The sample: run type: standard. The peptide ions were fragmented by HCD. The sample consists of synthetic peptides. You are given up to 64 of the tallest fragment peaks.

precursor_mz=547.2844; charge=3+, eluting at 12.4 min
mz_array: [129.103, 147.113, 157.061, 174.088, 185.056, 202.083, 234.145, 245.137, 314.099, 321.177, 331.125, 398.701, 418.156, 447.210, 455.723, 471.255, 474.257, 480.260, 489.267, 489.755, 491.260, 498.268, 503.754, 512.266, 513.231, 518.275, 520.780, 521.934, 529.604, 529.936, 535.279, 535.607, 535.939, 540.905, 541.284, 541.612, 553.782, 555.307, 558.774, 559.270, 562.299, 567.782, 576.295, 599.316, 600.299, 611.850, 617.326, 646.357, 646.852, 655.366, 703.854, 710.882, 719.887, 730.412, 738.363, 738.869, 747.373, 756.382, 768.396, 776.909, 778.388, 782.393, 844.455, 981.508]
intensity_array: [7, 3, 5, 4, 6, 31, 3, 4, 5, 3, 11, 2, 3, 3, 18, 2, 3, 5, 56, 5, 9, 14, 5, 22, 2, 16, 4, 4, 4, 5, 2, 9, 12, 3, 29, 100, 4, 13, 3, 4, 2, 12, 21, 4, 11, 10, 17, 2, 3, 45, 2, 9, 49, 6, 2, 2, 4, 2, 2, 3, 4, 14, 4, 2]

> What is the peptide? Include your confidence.
SNESIKHNIQPASSK
ID confidence: confident
Other candidates: none

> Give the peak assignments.
- y1 +K, 147.113
- y2 +S, 234.145
- y3 +S, 321.177
- y5 +PA, 489.267
- y5^2, 245.137
- y6 +Q, 617.326
- y7 +I, 730.412
- y8 +N, 844.455
- y9 +H, 981.508
- y9^2, 491.260
- y10^2 +K, 555.307
- y11^2 +I, 611.850
- y12^2 +S, 655.366
- y13^2 +E, 719.887
- y13^3, 480.260
- y14^2 +N, 776.909
- y14^3, 518.275
- b2 +SN, 202.083
- b3 +E, 331.125
- b4 +S, 418.156
- b7^2 +IKH, 398.701
- b8^2 +N, 455.723
- b9^2 +I, 512.266
- b10^2 +Q, 576.295
- b13^2 +PAS, 703.854
- b14^2 +S, 747.373
- y1-18, 129.103
- y5-18, 471.255
- y6-18, 599.316
- y6-17, 600.299
- y12-18^2, 646.357
- y12-17^2, 646.852
- y13-18^2, 710.882
- y14-17^2, 768.396
- b2-17, 185.056
- b3-17, 314.099
- b5-18, 513.231
- b7-18, 778.388
- b8-17^2, 447.210
- b9-17^2, 503.754
- b10-17^2, 567.782
- b14-18^2, 738.363
- a2, 174.088
- precursor-18^3, 541.284
- precursor-17^3, 541.612
- b14-18^2 isotope, 738.869